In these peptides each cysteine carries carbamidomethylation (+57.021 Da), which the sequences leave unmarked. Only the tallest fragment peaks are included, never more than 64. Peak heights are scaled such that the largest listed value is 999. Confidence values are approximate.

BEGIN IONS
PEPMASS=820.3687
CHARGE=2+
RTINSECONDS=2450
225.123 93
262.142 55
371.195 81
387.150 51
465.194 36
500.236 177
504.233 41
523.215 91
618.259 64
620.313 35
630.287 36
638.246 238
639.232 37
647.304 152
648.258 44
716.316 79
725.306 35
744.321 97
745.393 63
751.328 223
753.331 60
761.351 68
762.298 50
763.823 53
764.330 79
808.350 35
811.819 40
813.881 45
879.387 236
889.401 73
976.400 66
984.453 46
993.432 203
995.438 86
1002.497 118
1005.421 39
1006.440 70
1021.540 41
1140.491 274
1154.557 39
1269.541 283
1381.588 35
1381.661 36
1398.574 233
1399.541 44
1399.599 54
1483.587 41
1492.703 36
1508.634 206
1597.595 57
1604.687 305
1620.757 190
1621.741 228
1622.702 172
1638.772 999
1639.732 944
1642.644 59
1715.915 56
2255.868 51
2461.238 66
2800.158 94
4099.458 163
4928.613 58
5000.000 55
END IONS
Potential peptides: {"LQEEFNQLDCTDK": "confident, 99%"}
Modified residues: only the fixed ones
Monoisotopic mass: 1638.7196 Da
Bond coverage: 10 of 12
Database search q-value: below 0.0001
Annotated peaks: 262.142 [y2], 523.215 [y4], 638.246 [y5], 751.328 [y6], 879.387 [y7], 993.432 [y8], 1140.491 [y9], 1269.541 [y10], 1398.574 [y11], 763.823 [y12++], 371.195 [b3], 500.236 [b4], 647.304 [b5], 761.351 [b6], 889.401 [b7], 1002.497 [b8], 976.400 [y8-NH3], 1508.634 [y12-H2O], 225.123 [b2-NH3], 630.287 [b5-NH3], 744.321 [b6-NH3], 1639.732 [prec], 387.150 [internal QEE], 764.330 [y12++ isotope]

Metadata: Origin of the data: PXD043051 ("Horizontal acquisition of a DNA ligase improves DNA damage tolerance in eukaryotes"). The biological material was derived from Adineta vaga. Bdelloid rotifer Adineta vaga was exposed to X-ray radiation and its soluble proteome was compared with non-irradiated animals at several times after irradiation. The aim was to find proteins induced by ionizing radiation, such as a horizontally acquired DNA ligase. Experimental condition: material: whole animal soluble protein extract. Digest: trypsin. Acquisition instrument: timsTOF Pro.